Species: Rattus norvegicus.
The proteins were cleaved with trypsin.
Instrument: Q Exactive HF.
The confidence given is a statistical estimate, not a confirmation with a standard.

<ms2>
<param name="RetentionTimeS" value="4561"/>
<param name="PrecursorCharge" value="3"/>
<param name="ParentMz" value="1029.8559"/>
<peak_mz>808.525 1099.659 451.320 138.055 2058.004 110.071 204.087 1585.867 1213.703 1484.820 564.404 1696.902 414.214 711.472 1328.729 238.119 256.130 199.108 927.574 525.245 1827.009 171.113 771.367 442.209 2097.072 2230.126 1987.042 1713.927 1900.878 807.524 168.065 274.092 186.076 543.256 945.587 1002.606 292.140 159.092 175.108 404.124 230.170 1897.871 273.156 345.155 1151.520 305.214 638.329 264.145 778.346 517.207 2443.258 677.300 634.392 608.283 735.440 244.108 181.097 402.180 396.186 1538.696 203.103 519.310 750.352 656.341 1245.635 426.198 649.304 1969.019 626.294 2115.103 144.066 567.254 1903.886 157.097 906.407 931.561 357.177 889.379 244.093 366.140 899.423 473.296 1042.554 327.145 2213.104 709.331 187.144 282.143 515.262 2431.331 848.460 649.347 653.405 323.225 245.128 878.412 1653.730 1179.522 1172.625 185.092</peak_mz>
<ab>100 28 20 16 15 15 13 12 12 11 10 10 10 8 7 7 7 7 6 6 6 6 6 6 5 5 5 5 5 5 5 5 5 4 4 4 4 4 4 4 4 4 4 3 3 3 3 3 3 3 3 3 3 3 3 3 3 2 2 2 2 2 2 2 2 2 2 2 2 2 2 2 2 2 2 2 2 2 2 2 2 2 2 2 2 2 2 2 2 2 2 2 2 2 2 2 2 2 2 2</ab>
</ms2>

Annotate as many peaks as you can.
451.320: y1 | 564.404: y2 | 711.472: y3 | 808.525: y4 | 945.587: y5 | 473.296: y5^2 | 1002.606: y6 | 1099.659: y7 | 1213.703: y8 | 1328.729: y9 | 1484.820: y11 | 1585.867: y12 | 1713.927: y13 | 1827.009: y14 | 1987.042: y15 | 2115.103: y16 | 2230.126: y17 | 203.103: b2 | 1696.902: y13-NH3 | 848.460: y13-H2O^2 | 1969.019: y15-H2O | 2097.072: y16-H2O | 2213.104: y17-NH3 | 185.092: b2-H2O | 282.143: b3-H2O | 626.294: b6-H2O | 175.108: a2 | 157.097: internal GV | 171.113: internal TP-CO | 181.097: internal TP-H2O | 199.108: internal TP | 238.119: internal PTG-H2O | 244.093: internal DQ | 244.108: internal GW | 245.128: internal PF | 256.130: internal PTG | 292.140: internal PGH | 327.145: internal TGW-H2O | 345.155: internal TGW | 357.177: internal LDQ | 402.180: internal QC(cam)I | 404.124: internal DQC(cam) | 426.198: internal VDNP | 442.209: internal PTGW | 517.207: internal LDQC(cam) | 543.256: internal PTGWT | 649.347: internal PGHPFI | 656.341: internal PTGWTL | 110.071: imm H | 159.092: imm W | 305.214: tag ion

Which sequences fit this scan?
TTPTGWTLDQC(cam)IQTGVDNPGHPFIK(tmtpro)
Match confidence: very high

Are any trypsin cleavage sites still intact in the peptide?
No missed sites.